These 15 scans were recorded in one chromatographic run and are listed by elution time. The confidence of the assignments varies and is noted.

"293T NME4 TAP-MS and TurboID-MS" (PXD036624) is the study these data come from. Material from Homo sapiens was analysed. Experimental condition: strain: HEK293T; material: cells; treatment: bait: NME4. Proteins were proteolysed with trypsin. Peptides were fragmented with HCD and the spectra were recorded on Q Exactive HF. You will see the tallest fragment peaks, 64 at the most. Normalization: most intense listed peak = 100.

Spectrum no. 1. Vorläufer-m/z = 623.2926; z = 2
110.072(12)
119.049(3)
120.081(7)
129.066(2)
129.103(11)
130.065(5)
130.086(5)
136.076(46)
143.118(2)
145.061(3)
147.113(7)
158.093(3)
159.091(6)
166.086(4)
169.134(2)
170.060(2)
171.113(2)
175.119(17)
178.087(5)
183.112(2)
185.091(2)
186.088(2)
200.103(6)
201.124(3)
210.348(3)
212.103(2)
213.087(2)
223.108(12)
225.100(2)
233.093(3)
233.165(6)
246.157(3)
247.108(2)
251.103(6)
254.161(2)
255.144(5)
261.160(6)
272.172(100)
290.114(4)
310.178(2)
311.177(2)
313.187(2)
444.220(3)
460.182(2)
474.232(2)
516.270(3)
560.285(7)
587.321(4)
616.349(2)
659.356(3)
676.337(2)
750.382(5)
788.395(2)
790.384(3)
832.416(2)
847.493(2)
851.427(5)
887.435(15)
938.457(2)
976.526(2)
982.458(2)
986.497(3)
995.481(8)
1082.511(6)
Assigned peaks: 175.119 is y1, 272.172 is y2, 474.232 is y4, 587.321 is y5, 750.382 is y6, 851.427 is y7, 938.457 is y8, 995.481 is y9, 1082.511 is y10, 251.103 is b2, 158.093 is y1-NH3, 254.161 is y2-H2O, 255.144 is y2-NH3, 233.093 is b2-H2O, 290.114 is b3-H2O, 223.108 is a2, 145.061 is internal SG, 183.112 is internal LS-H2O, 185.091 is internal DP-CO, 201.124 is internal LS, 213.087 is internal DP, 136.076 is Y immonium
Call: YSGSTYLSDPR
Confidence in the match: very strong, 99%

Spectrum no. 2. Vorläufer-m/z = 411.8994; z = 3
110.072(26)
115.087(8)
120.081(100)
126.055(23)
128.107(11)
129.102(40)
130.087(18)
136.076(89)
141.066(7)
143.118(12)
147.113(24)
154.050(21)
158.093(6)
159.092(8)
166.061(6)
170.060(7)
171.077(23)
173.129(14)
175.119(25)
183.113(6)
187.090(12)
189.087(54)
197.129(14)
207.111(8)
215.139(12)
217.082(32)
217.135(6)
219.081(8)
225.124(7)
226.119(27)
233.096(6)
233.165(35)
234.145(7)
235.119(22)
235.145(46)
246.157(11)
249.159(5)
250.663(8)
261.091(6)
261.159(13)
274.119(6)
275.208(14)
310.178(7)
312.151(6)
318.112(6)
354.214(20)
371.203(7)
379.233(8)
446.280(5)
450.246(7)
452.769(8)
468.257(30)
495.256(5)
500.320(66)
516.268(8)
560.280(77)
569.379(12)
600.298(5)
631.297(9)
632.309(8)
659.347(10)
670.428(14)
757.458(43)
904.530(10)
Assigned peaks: 147.113 is y1, 275.208 is y2, 500.320 is y4, 250.663 is y4^2, 670.428 is y6, 757.458 is y7, 379.233 is y7^2, 904.530 is y8, 452.769 is y8^2, 217.082 is b2, 129.102 is y1-H2O, 130.087 is y1-NH3, 189.087 is a2, 354.214 is internal PQK, 120.081 is F immonium
Call: SELFSGLPQKK
Confidence in the match: very strong, 99%

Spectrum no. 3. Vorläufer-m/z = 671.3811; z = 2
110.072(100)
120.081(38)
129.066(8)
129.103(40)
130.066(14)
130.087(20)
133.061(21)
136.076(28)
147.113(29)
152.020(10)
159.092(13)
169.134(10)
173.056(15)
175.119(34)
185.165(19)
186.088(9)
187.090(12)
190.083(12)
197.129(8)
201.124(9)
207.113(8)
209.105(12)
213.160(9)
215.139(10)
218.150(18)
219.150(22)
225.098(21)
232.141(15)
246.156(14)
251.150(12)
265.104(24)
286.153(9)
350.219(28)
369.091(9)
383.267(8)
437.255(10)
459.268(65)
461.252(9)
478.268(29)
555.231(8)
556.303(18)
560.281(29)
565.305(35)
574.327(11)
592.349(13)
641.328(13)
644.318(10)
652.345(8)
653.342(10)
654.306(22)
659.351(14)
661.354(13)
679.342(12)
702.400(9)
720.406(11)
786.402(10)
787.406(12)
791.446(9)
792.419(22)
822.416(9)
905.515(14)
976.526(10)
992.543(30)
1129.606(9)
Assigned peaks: 147.113 is y1, 218.150 is y2, 478.268 is y4, 565.305 is y5, 679.342 is y6, 792.419 is y7, 905.515 is y8, 992.543 is y9, 1129.606 is y10, 213.160 is b2, 350.219 is b3, 437.255 is b4, 129.103 is y1-H2O, 130.087 is y1-NH3, 201.124 is y2-NH3, 556.303 is y10-H2O^2, 185.165 is a2, 110.072 is H immonium, 136.076 is Y immonium
Call: VIHSILNSPYAK
Confidence in the match: very strong, 99%

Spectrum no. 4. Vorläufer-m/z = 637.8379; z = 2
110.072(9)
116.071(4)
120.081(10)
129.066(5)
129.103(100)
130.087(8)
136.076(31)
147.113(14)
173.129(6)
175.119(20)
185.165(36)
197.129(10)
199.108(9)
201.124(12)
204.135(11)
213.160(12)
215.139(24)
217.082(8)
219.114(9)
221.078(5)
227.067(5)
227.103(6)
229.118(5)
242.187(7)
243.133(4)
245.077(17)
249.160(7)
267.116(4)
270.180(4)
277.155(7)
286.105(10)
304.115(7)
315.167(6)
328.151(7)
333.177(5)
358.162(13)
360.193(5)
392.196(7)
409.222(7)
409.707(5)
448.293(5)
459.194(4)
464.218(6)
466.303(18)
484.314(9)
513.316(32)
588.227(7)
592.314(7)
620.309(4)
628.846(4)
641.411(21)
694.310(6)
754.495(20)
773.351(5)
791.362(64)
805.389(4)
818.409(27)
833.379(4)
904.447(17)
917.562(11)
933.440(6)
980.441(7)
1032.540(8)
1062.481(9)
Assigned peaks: 147.113 is y1, 204.135 is y2, 333.177 is y3, 464.218 is y4, 694.310 is y6, 791.362 is y7, 904.447 is y8, 1032.540 is y9, 243.133 is b2, 484.314 is b4, 129.103 is y1-H2O, 130.087 is y1-NH3, 315.167 is y3-H2O, 773.351 is y7-H2O, 466.303 is b4-H2O, 215.139 is a2, 328.151 is internal PTE, 459.194 is internal PTEM
Call: EIKLPTEMEGK
Confidence in the match: very strong, 99%
Probably mixed in: EDLYLKPIQR (2+, m/z 637.86): 175.119 is y1, 245.077 is b2, 358.162 is b3, 513.316 is y4, 641.411 is y5, 754.495 is y6, 917.562 is y7

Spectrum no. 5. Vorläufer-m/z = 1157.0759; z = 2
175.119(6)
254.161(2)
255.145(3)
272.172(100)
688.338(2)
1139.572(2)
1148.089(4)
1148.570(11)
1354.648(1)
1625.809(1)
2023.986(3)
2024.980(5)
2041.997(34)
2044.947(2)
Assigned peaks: 175.119 is y1, 272.172 is y2, 1625.809 is y17, 688.338 is b6, 1139.572 is b11, 2041.997 is b21, 254.161 is y2-H2O, 255.145 is y2-NH3, 2023.986 is b21-H2O, 1148.570 is p-NH3^2, 2024.980 is b21-H2O M+1
Call: QQTSSRPPASVGELSSSGLGDPR
Confidence in the match: weak, 60%
Competing matches: another sequence or form, weak, 40%

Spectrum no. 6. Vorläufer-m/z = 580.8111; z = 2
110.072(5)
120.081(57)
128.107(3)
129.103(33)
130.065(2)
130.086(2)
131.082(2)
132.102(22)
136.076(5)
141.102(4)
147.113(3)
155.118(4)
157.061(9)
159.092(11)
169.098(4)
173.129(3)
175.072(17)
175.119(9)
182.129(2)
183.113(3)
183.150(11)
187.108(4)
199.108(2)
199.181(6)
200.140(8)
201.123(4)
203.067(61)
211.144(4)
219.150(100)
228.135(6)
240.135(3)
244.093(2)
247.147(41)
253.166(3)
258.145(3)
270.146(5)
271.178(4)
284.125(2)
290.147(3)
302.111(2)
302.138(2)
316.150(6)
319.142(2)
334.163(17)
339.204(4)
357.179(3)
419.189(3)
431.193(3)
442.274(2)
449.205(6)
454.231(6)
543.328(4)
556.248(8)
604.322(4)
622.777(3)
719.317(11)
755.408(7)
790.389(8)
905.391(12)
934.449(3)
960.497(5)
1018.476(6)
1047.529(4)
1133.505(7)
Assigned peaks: 175.119 is y1, 604.322 is y5, 790.389 is y7, 960.497 is y9, 1047.529 is y10, 201.123 is b2, 258.145 is b3, 183.113 is b2-H2O, 240.135 is b3-H2O, 173.129 is a2
Call: LSGLADQMVAR
Confidence in the match: strong, 90%
Probably mixed in: AKAPIQDIWYHEDR (3+, m/z 581.30): 200.140 is b2, 271.178 is b3, 290.147 is y2, 419.189 is y3, 556.248 is y4, 905.391 is y6, 1018.476 is y7, 1133.505 is y8

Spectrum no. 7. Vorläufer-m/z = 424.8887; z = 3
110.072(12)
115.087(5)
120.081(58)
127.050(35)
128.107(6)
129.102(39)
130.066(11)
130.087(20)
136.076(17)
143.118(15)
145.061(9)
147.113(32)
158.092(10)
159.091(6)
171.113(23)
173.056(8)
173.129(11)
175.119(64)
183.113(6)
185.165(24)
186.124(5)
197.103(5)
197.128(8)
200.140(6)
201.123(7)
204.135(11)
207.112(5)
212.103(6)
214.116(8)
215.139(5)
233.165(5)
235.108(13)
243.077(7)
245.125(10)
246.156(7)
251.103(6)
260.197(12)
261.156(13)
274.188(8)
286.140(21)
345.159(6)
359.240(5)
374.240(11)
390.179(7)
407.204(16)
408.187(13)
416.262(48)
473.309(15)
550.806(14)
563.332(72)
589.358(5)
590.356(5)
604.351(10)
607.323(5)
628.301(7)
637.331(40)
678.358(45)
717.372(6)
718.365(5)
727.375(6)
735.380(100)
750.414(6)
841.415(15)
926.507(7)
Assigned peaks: 147.113 is y1, 260.197 is y2, 374.240 is y3, 473.309 is y4, 604.351 is y5, 550.806 is y9^2, 173.056 is b2, 129.102 is y1-H2O, 130.087 is y1-NH3, 145.061 is a2, 159.091 is W immonium
Call: GDGRPWMVNIK
Confidence in the match: strong, 90%

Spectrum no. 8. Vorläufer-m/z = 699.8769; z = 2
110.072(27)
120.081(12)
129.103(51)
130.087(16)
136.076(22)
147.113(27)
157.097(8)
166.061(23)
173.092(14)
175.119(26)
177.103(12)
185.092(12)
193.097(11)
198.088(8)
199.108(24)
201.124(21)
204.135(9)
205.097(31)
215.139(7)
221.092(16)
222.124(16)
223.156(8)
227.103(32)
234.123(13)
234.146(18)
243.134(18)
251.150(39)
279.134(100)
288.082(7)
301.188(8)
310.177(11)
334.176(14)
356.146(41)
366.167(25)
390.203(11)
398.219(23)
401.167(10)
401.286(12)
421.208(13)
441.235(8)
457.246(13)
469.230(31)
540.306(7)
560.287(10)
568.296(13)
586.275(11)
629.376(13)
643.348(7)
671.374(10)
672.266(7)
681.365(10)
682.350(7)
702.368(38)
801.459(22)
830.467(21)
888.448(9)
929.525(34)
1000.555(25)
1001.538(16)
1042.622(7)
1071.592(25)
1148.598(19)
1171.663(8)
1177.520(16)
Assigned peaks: 147.113 is y1, 204.135 is y2, 888.448 is y8, 1001.538 is y9, 1148.598 is y10, 251.150 is b2, 398.219 is b3, 129.103 is y1-H2O, 130.087 is y1-NH3, 469.230 is b8-NH3^2, 223.156 is a2, 110.072 is H immonium, 120.081 is F immonium
Call: IHFIEAQDLQGK
Confidence in the match: strong, 90%

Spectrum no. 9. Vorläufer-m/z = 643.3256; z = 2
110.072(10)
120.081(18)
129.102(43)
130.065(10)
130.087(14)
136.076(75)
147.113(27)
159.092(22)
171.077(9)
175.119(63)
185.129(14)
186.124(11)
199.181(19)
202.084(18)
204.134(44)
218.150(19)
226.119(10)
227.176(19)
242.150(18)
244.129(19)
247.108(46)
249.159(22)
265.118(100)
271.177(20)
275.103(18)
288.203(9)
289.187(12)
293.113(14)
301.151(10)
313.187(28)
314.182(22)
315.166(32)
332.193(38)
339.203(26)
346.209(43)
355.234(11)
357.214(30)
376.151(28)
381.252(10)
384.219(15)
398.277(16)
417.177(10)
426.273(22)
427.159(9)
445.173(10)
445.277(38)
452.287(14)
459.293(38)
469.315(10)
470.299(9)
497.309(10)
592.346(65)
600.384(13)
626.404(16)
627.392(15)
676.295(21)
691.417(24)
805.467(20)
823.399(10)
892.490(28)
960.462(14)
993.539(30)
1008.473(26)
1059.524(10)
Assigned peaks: 147.113 is y1, 204.134 is y2, 332.193 is y3, 445.277 is y4, 592.346 is y5, 691.417 is y6, 346.209 is y6^2, 892.490 is y8, 993.539 is y9, 293.113 is b2, 129.102 is y1-H2O, 130.087 is y1-NH3, 186.124 is y2-H2O, 314.182 is y3-H2O, 315.166 is y3-NH3, 275.103 is b2-H2O, 376.151 is b3-H2O, 676.295 is b6-H2O, 265.118 is a2, 202.084 is internal SN, 242.150 is internal LQ, 301.151 is internal SNV, 120.081 is F immonium, 136.076 is Y immonium
Call: EYTSNVFLQGK
Confidence in the match: very strong, 99%

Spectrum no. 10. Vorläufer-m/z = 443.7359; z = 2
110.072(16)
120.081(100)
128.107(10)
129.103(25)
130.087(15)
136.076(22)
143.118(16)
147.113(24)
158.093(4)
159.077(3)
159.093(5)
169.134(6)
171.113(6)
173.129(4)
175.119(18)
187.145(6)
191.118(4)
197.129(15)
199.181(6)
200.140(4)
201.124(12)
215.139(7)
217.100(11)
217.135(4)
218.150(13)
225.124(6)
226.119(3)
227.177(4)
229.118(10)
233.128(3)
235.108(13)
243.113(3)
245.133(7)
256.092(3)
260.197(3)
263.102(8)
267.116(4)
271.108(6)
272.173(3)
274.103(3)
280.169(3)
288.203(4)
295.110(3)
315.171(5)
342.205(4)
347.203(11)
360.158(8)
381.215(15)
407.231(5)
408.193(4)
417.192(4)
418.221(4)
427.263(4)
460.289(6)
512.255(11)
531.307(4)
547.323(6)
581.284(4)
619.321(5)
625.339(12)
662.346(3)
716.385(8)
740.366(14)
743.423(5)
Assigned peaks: 175.119 is y1, 347.203 is y3, 460.289 is y4, 547.323 is y5, 662.346 is y6, 225.124 is b2, 158.093 is y1-NH3, 197.129 is a2
Call: (-17.03)-QLDSLTAR
Confidence in the match: strong, 90%

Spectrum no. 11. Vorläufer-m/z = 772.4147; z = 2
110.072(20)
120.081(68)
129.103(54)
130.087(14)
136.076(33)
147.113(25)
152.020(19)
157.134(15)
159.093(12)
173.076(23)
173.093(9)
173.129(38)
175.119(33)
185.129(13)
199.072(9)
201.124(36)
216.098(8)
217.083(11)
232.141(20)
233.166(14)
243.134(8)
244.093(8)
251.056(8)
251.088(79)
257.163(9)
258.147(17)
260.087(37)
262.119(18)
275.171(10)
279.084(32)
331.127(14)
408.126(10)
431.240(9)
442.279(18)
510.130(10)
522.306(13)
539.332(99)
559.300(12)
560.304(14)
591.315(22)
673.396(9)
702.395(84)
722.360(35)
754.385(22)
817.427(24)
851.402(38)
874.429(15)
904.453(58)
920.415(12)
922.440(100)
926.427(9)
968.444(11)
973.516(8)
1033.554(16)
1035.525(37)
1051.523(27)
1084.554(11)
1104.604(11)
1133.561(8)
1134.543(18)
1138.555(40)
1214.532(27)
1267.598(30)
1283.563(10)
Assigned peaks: 147.113 is y1, 275.171 is y2, 560.304 is y5, 673.396 is y6, 973.516 is y8, 201.124 is b2, 129.103 is y1-H2O, 130.087 is y1-NH3, 257.163 is y2-H2O, 258.147 is y2-NH3, 1084.554 is y9-NH3, 173.129 is a2, 110.072 is H immonium, 136.076 is Y immonium
Call: SLLEQYHLGLDQK
Confidence in the match: strong, 90%

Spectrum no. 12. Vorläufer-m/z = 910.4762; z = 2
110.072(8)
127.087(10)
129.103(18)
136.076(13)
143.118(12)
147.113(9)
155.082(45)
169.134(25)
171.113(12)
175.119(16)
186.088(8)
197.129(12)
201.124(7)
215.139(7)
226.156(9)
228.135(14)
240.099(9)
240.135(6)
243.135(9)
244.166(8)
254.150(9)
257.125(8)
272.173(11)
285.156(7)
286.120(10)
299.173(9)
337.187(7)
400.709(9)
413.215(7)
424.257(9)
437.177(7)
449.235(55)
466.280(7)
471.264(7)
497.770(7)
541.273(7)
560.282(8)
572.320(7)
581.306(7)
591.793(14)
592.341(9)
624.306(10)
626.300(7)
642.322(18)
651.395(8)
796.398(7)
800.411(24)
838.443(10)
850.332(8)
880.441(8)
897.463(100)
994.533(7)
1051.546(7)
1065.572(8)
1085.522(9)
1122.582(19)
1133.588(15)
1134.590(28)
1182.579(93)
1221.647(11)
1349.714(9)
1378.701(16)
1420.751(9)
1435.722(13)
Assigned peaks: 175.119 is y1, 466.280 is y3, 581.306 is y4, 1051.546 is y8, 1122.582 is y9, 1221.647 is y10, 1349.714 is y11, 1420.751 is y12, 201.124 is b2, 471.264 is b5, 254.150 is b3-H2O, 244.166 is a3, 136.076 is Y immonium
Call: LSAQAQVAEDILDKYR
Confidence in the match: strong, 90%
Probably mixed in: AVQGGGATPVVGAVQGPVPGMPPMTQAPR (3+, m/z 909.81): 171.113 is b2, 272.173 is y2, 299.173 is b3, 413.215 is b5, 541.273 is b7, 572.320 is y5, 642.322 is b8, 800.411 is y7, 838.443 is b10, 897.463 is y8, 994.533 is b12, 1065.572 is b13, 1085.522 is y10, 1182.579 is y11, 1378.701 is y13, 1435.722 is y14

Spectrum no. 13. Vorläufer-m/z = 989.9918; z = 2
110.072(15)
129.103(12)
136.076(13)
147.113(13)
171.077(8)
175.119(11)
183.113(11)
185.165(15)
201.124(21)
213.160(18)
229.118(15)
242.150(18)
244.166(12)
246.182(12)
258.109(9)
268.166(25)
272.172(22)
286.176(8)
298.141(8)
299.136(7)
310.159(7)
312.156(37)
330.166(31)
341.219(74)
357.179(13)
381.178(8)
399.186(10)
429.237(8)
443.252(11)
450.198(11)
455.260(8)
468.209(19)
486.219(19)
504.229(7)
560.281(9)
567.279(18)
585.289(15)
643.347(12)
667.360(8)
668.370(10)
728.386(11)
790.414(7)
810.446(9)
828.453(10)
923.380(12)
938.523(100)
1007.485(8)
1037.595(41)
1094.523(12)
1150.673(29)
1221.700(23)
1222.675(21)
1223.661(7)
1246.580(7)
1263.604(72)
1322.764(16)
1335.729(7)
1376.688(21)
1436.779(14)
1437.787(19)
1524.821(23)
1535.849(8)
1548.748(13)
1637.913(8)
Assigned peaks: 147.113 is y1, 244.166 is y2, 341.219 is y3, 455.260 is y4, 643.347 is y6, 790.414 is y7, 1263.604 is y11, 1376.688 is y12, 229.118 is b2, 330.166 is b3, 504.229 is b5, 129.103 is y1-H2O, 1246.580 is y11-NH3, 312.156 is b3-H2O, 399.186 is b4-H2O, 486.219 is b5-H2O, 585.289 is b6-H2O, 201.124 is a2, 450.198 is internal FSTN
Call: EVTSSVLPNDFFSTNPPK
Confidence in the match: very strong, 99%

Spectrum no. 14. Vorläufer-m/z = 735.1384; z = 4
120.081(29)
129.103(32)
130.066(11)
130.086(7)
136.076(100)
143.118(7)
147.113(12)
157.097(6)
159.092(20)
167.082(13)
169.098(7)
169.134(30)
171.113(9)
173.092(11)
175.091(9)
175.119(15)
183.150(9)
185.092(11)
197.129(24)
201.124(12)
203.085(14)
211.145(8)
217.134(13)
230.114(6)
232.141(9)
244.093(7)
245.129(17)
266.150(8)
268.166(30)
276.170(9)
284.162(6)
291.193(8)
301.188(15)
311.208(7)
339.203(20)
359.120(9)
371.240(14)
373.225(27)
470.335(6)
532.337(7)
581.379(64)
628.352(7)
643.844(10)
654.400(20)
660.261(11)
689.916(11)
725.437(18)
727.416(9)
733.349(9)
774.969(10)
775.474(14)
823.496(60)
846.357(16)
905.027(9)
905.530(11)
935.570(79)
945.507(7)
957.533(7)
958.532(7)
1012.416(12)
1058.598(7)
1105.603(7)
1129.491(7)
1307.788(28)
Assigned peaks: 175.119 is y1, 371.240 is y3, 581.379 is y5, 291.193 is y5^2, 935.570 is y9, 532.337 is y10^2, 1307.788 is y12, 654.400 is y12^2, 689.916 is y13^2, 725.437 is y14^2, 774.969 is y15^2, 823.496 is y16^2, 905.027 is y17^2, 203.085 is b2, 660.261 is b6, 846.357 is b7, 1129.491 is b10, 1012.416 is b9-H2O, 175.091 is a2, 143.118 is internal AV-CO, 157.097 is internal PS-CO, 167.082 is internal PS-H2O, 169.098 is internal AP, 169.134 is internal PV-CO, 171.113 is internal AV, 183.150 is internal PL-CO, 185.092 is internal PS, 197.129 is internal PV, 211.145 is internal PL, 217.134 is internal PF-CO, 244.093 is internal DQ, 245.129 is internal PF, 266.150 is internal PSV-H2O, 268.166 is internal PVA, 276.170 is internal FK, 284.162 is internal PSV, 339.203 is internal PVAA, 359.120 is internal DQD, 373.225 is internal PFK, 120.081 is F immonium, 136.076 is Y immonium, 159.092 is W immonium, 775.474 is y15^2 M+1, 905.530 is y17^2 M+1
Call: MAVDQDWPSVYPVAAPFKPSAVPLPVR
Confidence in the match: very strong, 99%

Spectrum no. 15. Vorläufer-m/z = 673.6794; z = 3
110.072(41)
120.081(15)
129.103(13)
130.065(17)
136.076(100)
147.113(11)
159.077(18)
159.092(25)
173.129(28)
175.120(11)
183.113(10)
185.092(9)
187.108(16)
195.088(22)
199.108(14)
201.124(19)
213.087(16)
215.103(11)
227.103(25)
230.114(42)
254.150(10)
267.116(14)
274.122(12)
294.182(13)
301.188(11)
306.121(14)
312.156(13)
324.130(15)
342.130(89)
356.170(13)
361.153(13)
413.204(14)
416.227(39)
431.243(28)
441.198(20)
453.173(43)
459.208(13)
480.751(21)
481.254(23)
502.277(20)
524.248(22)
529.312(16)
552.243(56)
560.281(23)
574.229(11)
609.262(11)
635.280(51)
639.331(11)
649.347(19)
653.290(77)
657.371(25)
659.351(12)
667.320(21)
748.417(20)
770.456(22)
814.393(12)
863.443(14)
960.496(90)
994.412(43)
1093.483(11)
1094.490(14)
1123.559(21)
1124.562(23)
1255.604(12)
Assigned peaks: 175.120 is y1, 416.227 is y4, 529.312 is y5, 657.371 is y6, 770.456 is y7, 201.124 is b2, 183.113 is b2-H2O, 173.129 is a2, 136.076 is Y immonium
Call: SIGMDPSDIYAVIQIPGSR
Confidence in the match: strong, 90%
Probably mixed in: HGEEVTPEDVLSAAMYPDVFAHFK (4+, m/z 673.07): 147.113 is y1, 195.088 is b2, 294.182 is y2, 324.130 is b3, 431.243 is y3, 453.173 is b4, 502.277 is y4, 552.243 is b5, 649.347 is y5, 653.290 is b6, 748.417 is y6, 863.443 is y7, 960.496 is y8, 994.412 is b9, 1093.483 is b10, 1123.559 is y9